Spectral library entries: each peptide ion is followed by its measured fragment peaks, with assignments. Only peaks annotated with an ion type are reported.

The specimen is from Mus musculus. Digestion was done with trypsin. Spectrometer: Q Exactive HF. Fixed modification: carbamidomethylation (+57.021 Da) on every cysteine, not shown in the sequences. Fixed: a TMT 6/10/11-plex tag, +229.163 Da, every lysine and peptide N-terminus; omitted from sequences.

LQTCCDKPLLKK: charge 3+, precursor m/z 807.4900
230.171 ... 100.0 "tag ion"
315.260 ... 11.2 "a1"
343.255 ... 17.2 "b1"
376.277 ... 16.7 "y1"
443.318 ... 3.2 "a2"
471.314 ... 15.6 "b2"
528.882 ... 5.4 "y5 2+"
544.369 ... 2.3 "a3"
568.406 ... 1.6 "KPL internal"
572.362 ... 3.4 "b3"
681.490 ... 3.1 "KPLL internal"
682.858 ... 3.2 "b7 2+"
704.399 ... 1.8 "a4"
707.512 ... 24.2 "y6 2+"
732.394 ... 2.1 "b4"
733.536 ... 8.6 "y2"
787.931 ... 3.0 "b9 2+"
846.619 ... 4.9 "y3"
892.421 ... 1.2 "b5"
925.064 ... 2.4 "y9 2+"
975.583 ... 2.9 "y10 2+"
1007.452 ... 23.4 "b6"
1023.108 ... 1.8 "b11 2+"
1039.617 ... 1.8 "y11 2+"
1056.756 ... 14.7 "y5"
Assignment confidence: 0.99

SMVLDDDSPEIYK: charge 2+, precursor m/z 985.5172
102.055 ... 1.8 "E immonium"
136.076 ... 6.3 "Y immonium"
185.092 ... 2.0 "SP internal"
199.108 ... 3.6 "PE-CO internal"
227.103 ... 9.7 "PE internal"
229.119 ... 1.4 "LD internal"
230.171 ... 100.0 "tag ion"
289.208 ... 10.4 "a1"
314.135 ... 3.6 "SPE internal"
317.203 ... 30.9 "b1"
340.187 ... 4.4 "PEI internal"
376.276 ... 42.0 "y1"
420.249 ... 14.2 "a2"
430.233 ... 4.0 "b2-H2O"
448.244 ... 36.4 "b2"
519.317 ... 12.8 "a3"
539.340 ... 23.8 "y2"
547.312 ... 28.8 "b3"
632.403 ... 2.4 "a4"
652.425 ... 9.8 "y3"
660.397 ... 8.2 "b4"
775.423 ... 14.2 "b5"
781.465 ... 1.3 "y4"
878.521 ... 12.1 "y5"
890.452 ... 9.5 "b6"
965.554 ... 9.5 "y6"
987.465 ... 1.6 "b7-H2O"
1005.478 ... 17.1 "b7"
1064.514 ... 2.6 "a8"
1074.499 ... 2.8 "b8-H2O"
1080.576 ... 2.9 "y7"
1092.511 ... 6.5 "b8"
1195.604 ... 2.3 "y8"
1196.605 ... 2.5 "y8 M+1"
1310.634 ... 2.3 "y9"
1318.609 ... 3.5 "b10"
1319.612 ... 4.0 "b10 M+1"
1423.713 ... 1.3 "y10"
1424.711 ... 1.4 "y10 M+1"
Assignment confidence: 0.99

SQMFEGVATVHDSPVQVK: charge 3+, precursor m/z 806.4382
102.056 ... 4.9 "E immonium"
110.072 ... 100.0 "H immonium"
120.081 ... 14.2 "F immonium"
145.097 ... 2.7 "AT-CO internal"
155.082 ... 3.0 "AT-H2O internal"
157.097 ... 4.7 "GV internal"
167.082 ... 2.6 "SP-H2O internal"
169.134 ... 9.6 "PV-CO internal"
173.092 ... 3.4 "AT internal"
173.129 ... 1.4 "TV-CO internal"
185.092 ... 3.8 "SP internal"
187.072 ... 1.3 "EG internal"
197.129 ... 4.9 "PV internal"
201.123 ... 1.4 "TV internal"
209.140 ... 2.7 "VH-CO internal"
225.099 ... 1.2 "HD-CO internal"
228.135 ... 4.1 "VQ internal"
230.171 ... 53.6 "tag ion"
237.135 ... 7.1 "VH internal"
253.093 ... 38.5 "HD internal"
266.151 ... 2.8 "SPV-H2O internal"
277.119 ... 3.1 "FE internal"
284.161 ... 1.4 "SPV internal"
289.208 ... 3.4 "a1"
317.202 ... 7.7 "b1"
322.116 ... 4.7 "HDS-H2O internal"
325.188 ... 13.8 "PVQ internal"
334.140 ... 2.9 "FEG internal"
340.125 ... 7.6 "HDS internal"
352.161 ... 6.5 "VHD internal"
376.276 ... 55.5 "y1"
412.220 ... 3.0 "SPVQ internal"
417.265 ... 5.0 "a2"
445.261 ... 21.0 "b2"
453.210 ... 3.1 "TVHD internal"
475.345 ... 27.0 "y2"
548.307 ... 7.1 "a3"
576.302 ... 37.3 "b3"
585.393 ... 3.5 "y3-H2O"
586.377 ... 8.6 "y3-NH3"
603.404 ... 29.8 "y3"
695.375 ... 6.7 "a4"
702.473 ... 8.5 "y4"
723.371 ... 24.2 "b4"
766.375 ... 3.5 "b12 2+"
782.502 ... 2.6 "y5-NH3"
799.525 ... 34.2 "y5"
809.891 ... 1.5 "b13 2+"
824.417 ... 7.6 "a5"
852.415 ... 32.9 "b5"
886.558 ... 23.5 "y6"
909.436 ... 74.8 "b6"
980.511 ... 14.7 "a7"
1001.586 ... 14.4 "y7"
1008.505 ... 34.7 "b7"
1079.542 ... 24.7 "b8"
1138.653 ... 5.2 "y8"
1152.594 ... 3.7 "a9"
1162.579 ... 17.3 "b9-H2O"
1180.591 ... 14.2 "b9"
1261.647 ... 7.5 "b10-H2O"
1279.654 ... 4.1 "b10"
1280.663 ... 4.2 "b10 M+1"
Assignment confidence: 0.99

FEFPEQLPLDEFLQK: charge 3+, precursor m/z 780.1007
101.072 ... 17.2 "Q immonium"
102.056 ... 12.1 "E immonium"
120.081 ... 41.1 "F immonium"
230.171 ... 96.4 "tag ion"
326.172 ... 42.5 "PLD internal"
349.244 ... 6.8 "a1"
355.162 ... 16.5 "PEQ internal"
376.276 ... 95.3 "y1"
377.240 ... 14.6 "b1"
392.146 ... 5.8 "DEF internal"
455.215 ... 13.9 "PLDE internal"
478.288 ... 9.1 "a2"
486.328 ... 5.9 "y2-H2O"
487.308 ... 21.3 "y2-NH3"
504.336 ... 70.8 "y2"
506.283 ... 60.3 "b2"
602.282 ... 4.4 "PLDEF internal"
617.420 ... 33.7 "y3"
625.356 ... 21.5 "a3"
653.351 ... 100.0 "b3"
750.405 ... 5.4 "b4"
764.489 ... 15.8 "y4"
774.422 ... 8.2 "precursor-NH3 3+"
851.455 ... 10.9 "a5"
879.448 ... 41.5 "b5"
893.535 ... 8.3 "y5"
979.514 ... 14.1 "a6"
1007.506 ... 44.0 "b6"
1092.591 ... 5.3 "a7"
1120.591 ... 15.3 "b7"
1218.698 ... 9.6 "y8"
Assignment confidence: 0.99

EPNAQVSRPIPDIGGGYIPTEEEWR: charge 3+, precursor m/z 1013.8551
102.056 ... 9.0 "E immonium"
112.088 ... 7.3 "R-NH3 immonium"
136.076 ... 11.5 "Y immonium"
158.093 ... 11.4 "y1-NH3"
159.092 ... 12.1 "W immonium"
171.113 ... 5.5 "IG internal"
175.119 ... 46.7 "y1"
181.097 ... 5.4 "PT-H2O internal"
199.108 ... 4.3 "PT internal"
212.103 ... 7.1 "PN internal"
213.088 ... 9.8 "PD internal"
230.171 ... 100.0 "tag ion"
231.098 ... 3.7 "TE internal"
241.083 ... 5.0 "EE-H2O internal"
259.093 ... 9.8 "EE internal"
283.140 ... 6.2 "PNA internal"
310.140 ... 5.7 "PTE-H2O internal"
328.150 ... 5.2 "PTE internal"
331.218 ... 43.3 "a1"
344.172 ... 8.7 "y2-NH3"
359.213 ... 55.2 "b1"
361.199 ... 38.1 "y2"
411.200 ... 6.2 "PNAQ internal"
457.195 ... 7.6 "PTEE internal"
490.242 ... 8.7 "y3"
510.266 ... 3.6 "PNAQV internal"
542.311 ... 5.6 "a3"
556.308 ... 6.8 "b8 2+"
570.310 ... 9.6 "b3"
586.237 ... 7.6 "PTEEE internal"
613.351 ... 4.3 "a4"
619.285 ... 12.5 "y4"
641.346 ... 8.4 "b4"
660.299 ... 4.4 "y11-NH3 2+"
767.417 ... 26.9 "b12 2+"
769.406 ... 17.6 "b5"
868.475 ... 7.3 "b6"
909.491 ... 10.8 "b16 2+"
929.403 ... 6.9 "y7-NH3"
946.428 ... 22.4 "y7"
955.505 ... 4.6 "b7"
991.023 ... 12.1 "b17 2+"
1047.565 ... 4.3 "b18 2+"
1059.511 ... 4.5 "y8"
1094.584 ... 7.4 "b8-NH3"
1304.726 ... 3.2 "b10-NH3"
1341.175 ... 16.0 "y24 2+"
1393.643 ... 9.1 "y12"
1506.724 ... 22.3 "y13"
1718.806 ... 7.3 "y15"
1928.940 ... 6.2 "y17"
Assignment confidence: 0.99

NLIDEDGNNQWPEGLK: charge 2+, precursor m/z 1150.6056
101.072 ... 2.6 "Q immonium"
159.092 ... 8.9 "W immonium"
227.103 ... 5.2 "PE internal"
230.171 ... 100.0 "tag ion"
284.125 ... 5.0 "PEG internal"
316.219 ... 13.9 "a1"
344.214 ... 57.4 "b1"
376.276 ... 46.2 "y1"
429.303 ... 31.0 "a2"
457.298 ... 54.7 "b2"
489.360 ... 10.4 "y2"
542.385 ... 4.0 "a3"
546.382 ... 45.2 "y3"
570.384 ... 33.3 "b3"
657.416 ... 3.3 "y4-H2O"
675.428 ... 2.8 "y4"
685.410 ... 57.7 "b4"
772.479 ... 88.9 "y5"
786.454 ... 4.3 "a5"
814.451 ... 12.2 "b5"
929.483 ... 24.2 "b6"
958.557 ... 9.8 "y6"
986.506 ... 5.4 "b7"
1100.543 ... 8.9 "b8"
1214.586 ... 10.6 "b9"
1342.642 ... 9.1 "b10"
1371.715 ... 2.7 "y10"
Assignment confidence: 0.99